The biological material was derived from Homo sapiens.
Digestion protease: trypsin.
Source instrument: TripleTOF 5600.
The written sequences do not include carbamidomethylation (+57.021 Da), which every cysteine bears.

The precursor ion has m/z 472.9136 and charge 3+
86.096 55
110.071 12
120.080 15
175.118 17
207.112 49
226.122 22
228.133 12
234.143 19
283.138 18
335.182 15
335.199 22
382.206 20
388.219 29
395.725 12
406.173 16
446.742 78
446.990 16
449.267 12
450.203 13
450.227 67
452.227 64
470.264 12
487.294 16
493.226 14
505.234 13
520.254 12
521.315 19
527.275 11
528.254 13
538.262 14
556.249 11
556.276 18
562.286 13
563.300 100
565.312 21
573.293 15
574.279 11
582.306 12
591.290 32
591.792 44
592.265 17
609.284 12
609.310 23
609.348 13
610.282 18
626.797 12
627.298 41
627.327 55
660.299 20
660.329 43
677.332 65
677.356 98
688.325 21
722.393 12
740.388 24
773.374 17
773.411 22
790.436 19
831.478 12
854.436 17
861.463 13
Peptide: GPQVSSALNLDTSK 99%
Calculated monoisotopic mass: 1415.7256 Da
Precursor error: -4.7 ppm
Matched intensity: 44%
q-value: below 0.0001
Source protein: Neuroblast differentiation-associated protein AHNAK (AHNAK, Q09666)
Residues: 5599-5612
Species: Homo sapiens
Neutral mass: 1415.719 Da
Peaks accounted for: 234.143 is y2; 335.199 is y3; 450.227 is y4; 563.300 is y5; 677.356 is y6; 790.436 is y7; 395.725 is y7++; 861.463 is y8; 283.138 is b3; 382.206 is b4; 556.276 is b6; 627.298 is b7; 740.388 is b8; 854.436 is b9; 660.329 is y6-NH3; 773.411 is y7-NH3; 538.262 is b6-H2O; 609.310 is b7-H2O; 610.282 is b7-NH3; 722.393 is b8-H2O; 228.133 is internal-QV; 86.096 is immonium L/I